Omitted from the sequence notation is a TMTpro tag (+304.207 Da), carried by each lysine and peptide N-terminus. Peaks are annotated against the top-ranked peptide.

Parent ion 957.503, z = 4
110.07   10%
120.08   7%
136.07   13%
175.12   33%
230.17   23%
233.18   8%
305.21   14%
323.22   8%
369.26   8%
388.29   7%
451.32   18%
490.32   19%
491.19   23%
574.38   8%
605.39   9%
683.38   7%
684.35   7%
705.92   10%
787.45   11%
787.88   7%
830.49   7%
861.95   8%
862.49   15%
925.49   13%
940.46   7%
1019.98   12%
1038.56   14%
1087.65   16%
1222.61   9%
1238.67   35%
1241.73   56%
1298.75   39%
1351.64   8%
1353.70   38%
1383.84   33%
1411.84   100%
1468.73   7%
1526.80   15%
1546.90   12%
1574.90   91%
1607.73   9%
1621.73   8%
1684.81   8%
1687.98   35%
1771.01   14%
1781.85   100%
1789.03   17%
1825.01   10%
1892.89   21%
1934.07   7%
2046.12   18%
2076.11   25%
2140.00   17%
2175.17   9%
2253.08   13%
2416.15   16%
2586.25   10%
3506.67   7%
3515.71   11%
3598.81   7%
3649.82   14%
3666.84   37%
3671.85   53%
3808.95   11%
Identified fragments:
* 120.08 = imm(F)
* 136.07 = imm(Y)
* 175.12 = y1
* 305.21 = whole tag
* 369.26 = b1^2
* 490.32 = b3^2
* 491.19 = y3-NH3
* 1019.98 = y14^2
* 1238.67 = y7
* 1241.73 = b5
* 1298.75 = b6
* 1353.70 = y8
* 1383.84 = a7
* 1411.84 = b7
* 1468.73 = y9
* 1546.90 = a8
* 1574.90 = b8
* 1684.81 = y11
* 1687.98 = b9
* 1771.01 = b10-H2O
* 1781.85 = y12
* 1789.03 = b10
* 1892.89 = y13-NH3
* 2046.12 = b12
* 2140.00 = y15
* 2253.08 = y16
* 2416.15 = y17
* 2586.25 = y19
Proposed sequence: KLEFDGLYITEQPSEDDIKGQW(+31.99)DR
Certainty: 0.85
Chemical formula: C152[13C]21H267N35[15N]6O55; Calculated monoisotopic mass: 3825.9883 Da; Cleavages seen: 14 of 23; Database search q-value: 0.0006; Precursor neutral mass: 3825.983 Da

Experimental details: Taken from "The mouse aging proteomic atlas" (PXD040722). Organism: Mus musculus. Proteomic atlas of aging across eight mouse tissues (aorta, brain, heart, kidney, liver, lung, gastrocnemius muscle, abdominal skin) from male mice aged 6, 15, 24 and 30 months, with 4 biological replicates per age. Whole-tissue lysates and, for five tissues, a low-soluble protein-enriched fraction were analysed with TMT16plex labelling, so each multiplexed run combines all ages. The proteins were cleaved with trypsin. The data come from Orbitrap Fusion Lumos.